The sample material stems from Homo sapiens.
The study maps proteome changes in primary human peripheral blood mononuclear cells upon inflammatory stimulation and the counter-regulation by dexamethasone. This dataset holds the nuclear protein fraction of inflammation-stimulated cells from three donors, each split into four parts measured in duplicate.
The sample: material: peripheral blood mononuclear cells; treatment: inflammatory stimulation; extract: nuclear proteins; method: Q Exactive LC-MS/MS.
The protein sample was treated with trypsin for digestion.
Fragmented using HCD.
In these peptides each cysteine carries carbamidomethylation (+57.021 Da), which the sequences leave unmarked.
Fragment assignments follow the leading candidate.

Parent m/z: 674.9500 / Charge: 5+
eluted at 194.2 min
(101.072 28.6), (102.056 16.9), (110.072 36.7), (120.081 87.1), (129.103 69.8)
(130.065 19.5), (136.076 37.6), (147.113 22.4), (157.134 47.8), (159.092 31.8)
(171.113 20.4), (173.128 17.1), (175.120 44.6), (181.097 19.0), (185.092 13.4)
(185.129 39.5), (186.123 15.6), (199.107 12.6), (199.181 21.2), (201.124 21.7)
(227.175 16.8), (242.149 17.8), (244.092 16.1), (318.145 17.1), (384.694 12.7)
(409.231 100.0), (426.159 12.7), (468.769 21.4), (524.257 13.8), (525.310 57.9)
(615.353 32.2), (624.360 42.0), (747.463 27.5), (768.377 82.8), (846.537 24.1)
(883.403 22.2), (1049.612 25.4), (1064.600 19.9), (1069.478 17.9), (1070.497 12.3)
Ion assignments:
175.120: y1
409.231: y3
524.257: y4
768.377: y6
384.694: y6²⁺
883.403: y7
1069.478: y8
468.769: b9²⁺
1049.612: b10
525.310: b10²⁺
624.360: b12²⁺
615.353: b12-H2O²⁺
157.134: internal AL-CO
171.113: internal AV
173.128: internal VT-CO
181.097: internal PT-H2O
185.129: internal AL
199.107: internal PT
201.124: internal VT
242.149: internal LQ
244.092: internal QN(+0.98)
101.072: immonium Q
110.072: immonium H
120.081: immonium F
159.092: immonium W
Plausible peptides: {"KPGRLPDTALPTLQN(+0.98)GAAVTDLAWDPFDPHR": "80%", "KPGRLPDTALPTLQ(+0.98)NGAAVTDLAWDPFDPHR": "5%"}
Same sequence; the site is what is uncertain.
Protein's organism: Homo sapiens